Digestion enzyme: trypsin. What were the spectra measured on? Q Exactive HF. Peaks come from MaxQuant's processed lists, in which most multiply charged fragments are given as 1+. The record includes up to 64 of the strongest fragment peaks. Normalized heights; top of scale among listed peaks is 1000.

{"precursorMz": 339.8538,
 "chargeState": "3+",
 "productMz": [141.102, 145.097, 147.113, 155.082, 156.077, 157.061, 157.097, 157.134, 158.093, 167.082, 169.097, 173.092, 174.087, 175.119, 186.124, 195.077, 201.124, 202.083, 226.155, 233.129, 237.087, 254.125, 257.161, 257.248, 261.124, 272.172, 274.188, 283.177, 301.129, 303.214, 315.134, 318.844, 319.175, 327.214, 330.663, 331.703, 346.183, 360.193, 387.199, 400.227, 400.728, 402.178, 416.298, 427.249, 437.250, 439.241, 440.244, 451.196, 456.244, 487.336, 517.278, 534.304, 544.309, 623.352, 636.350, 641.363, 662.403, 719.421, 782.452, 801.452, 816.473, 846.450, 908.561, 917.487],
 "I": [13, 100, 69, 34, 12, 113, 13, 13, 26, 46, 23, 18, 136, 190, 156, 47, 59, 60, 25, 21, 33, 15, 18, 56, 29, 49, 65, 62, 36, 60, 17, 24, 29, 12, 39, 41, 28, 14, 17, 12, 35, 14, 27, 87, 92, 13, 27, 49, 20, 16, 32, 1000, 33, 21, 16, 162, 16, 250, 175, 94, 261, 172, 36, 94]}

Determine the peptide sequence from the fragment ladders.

Taking the precursor at m/z 339.8538 with its charge of 3+, we get a neutral mass of 1016.540 Da.

y ions: C-terminus first, starting mass water plus a proton (19.018):
y1 175.119: +156.101 = R
y2 274.188: +99.069 = V
y3 437.250: +163.062 = Y
y4 534.304: +97.054 = P
y5 662.403: +128.099 = K
y6 719.421: +57.018 = G
y7 816.473: +97.052 = P
What remains between the final y ion and the whole peptide (MH+)? 201.07 = a gap, perhaps N + S

What the steps support is (201.07 Da)PGKPYVR; they leave the rest open.

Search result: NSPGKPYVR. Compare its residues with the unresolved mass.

Gap 201.07 -> NS (201.075)
Total: 1016.540 Da calculated, 1016.540 Da from the precursor.

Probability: 99%
Marked peaks: 155.082 is internal PG; 158.093 is y1-NH3; 174.087 is a2; 175.119 is y1; 186.124 is internal GK; 202.083 is b2; 226.155 is internal KP; 233.129 is internal PY-CO; 257.161 is y2-NH3; 261.124 is internal PY; 274.188 is y2; 283.177 is internal PGK; 331.703 is y5^2+; 360.193 is internal PYV; 400.227 is y7-NH3^2+; 437.250 is y3; 517.278 is y4-NH3; 534.304 is y4; 662.403 is y5; 719.421 is y6; 816.473 is y7